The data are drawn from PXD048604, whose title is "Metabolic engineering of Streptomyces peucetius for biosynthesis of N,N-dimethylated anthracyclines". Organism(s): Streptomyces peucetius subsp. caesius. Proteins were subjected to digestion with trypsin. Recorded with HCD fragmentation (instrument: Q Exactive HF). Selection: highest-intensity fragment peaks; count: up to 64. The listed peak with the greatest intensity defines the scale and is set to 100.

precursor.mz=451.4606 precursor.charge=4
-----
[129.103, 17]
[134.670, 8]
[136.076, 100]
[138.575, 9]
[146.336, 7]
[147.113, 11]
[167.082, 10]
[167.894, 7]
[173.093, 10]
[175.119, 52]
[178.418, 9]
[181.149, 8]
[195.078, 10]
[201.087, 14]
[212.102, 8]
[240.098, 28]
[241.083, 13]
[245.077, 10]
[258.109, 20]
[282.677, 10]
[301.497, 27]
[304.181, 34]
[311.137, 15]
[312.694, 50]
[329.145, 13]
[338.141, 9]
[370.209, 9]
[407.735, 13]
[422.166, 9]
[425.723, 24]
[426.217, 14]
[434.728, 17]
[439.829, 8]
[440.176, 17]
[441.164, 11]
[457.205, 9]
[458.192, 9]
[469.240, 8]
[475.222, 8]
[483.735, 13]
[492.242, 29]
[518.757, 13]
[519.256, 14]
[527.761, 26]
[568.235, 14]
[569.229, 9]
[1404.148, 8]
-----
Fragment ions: 175.119 [y1 +R]; 312.694 [y4^2 +HRR]; 370.209 [y5^2 +D]; 434.728 [y6^2 +E]; 492.242 [y7^2 +D]; 527.761 [y8^2 +A]; 258.109 [b2 +QE]; 329.145 [b3 +A]; 458.192 [b4 +E]; 304.181 [y4-17^2]; 425.723 [y6-18^2]; 426.217 [y6-17^2]; 518.757 [y8-18^2]; 240.098 [b2-18]; 241.083 [b2-17]; 311.137 [b3-18]; 440.176 [b4-18]; 441.164 [b4-17]; 568.235 [b5-18]; 173.093 [internal EA-28]; 201.087 [internal EA]; 245.077 [internal DE]; 136.076 [imm. Y]; 519.256 [y8-18^2 iso1]
Sequence: QEAEQYADEDHRRR, probability 99%
Elemental formula: C72H111N27O28 | Calculated mass: 1801.8092 Da | Backbone bonds with an ion: 9 of 13 | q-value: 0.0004 | Organism: Streptomyces peucetius | Measured neutral mass: 1801.813 Da